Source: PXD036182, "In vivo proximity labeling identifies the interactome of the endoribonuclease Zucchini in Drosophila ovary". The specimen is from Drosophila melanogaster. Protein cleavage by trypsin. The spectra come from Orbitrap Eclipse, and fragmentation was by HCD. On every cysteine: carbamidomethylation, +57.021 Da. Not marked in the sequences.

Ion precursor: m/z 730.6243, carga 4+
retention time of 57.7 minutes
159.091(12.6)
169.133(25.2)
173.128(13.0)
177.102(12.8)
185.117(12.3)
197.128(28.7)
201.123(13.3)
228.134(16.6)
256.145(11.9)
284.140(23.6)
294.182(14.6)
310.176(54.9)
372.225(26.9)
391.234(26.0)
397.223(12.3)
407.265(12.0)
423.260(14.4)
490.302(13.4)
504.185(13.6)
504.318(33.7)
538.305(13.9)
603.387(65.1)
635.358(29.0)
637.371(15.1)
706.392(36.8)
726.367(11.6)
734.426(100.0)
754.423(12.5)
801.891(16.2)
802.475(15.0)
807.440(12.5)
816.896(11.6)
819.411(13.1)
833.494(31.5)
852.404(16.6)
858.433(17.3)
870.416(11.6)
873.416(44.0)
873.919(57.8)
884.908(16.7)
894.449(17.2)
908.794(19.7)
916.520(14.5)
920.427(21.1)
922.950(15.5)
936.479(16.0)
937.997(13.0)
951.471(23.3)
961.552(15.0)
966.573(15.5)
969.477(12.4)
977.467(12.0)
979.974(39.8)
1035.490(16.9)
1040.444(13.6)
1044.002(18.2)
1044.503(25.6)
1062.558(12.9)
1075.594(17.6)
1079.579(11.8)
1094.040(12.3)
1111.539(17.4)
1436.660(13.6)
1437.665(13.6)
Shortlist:
#1 VPPPVIMVQNVNFRYNDETPWIYK	0.80
#2 PVPPVIMVQNVNFRYNDETPWIYK	0.15
The order of two neighbouring residues is in doubt.
Measured neutral mass: 2918.468 Da
Ions assigned (top candidate): imm W = 159.09, a2 = 169.13, b2 = 197.13, int. VQ = 228.13, int. PW-28 = 256.15, int. PW = 284.14, b3 = 294.18, y2 = 310.18, b4 = 391.23, int. PWI = 397.22, int. PPVI = 407.27, y3 = 423.26, b5 = 490.30, int. PPPVI = 504.32, int. PPVIM = 538.31, b6 = 603.39, int. PPPVIM = 635.36, int. PPVIMV = 637.37, y5 = 706.39, prec-17^4 = 726.37, b7 = 734.43, y6 = 807.44, b8 = 833.49, y13^2 = 873.42, y13^2+i = 873.92, y14^2 = 922.95, y7 = 936.48, b9 = 961.55, y15^2 = 979.97, y16-17^2 = 1035.49, y16^2 = 1044.00, y16^2+i = 1044.50, b10 = 1075.59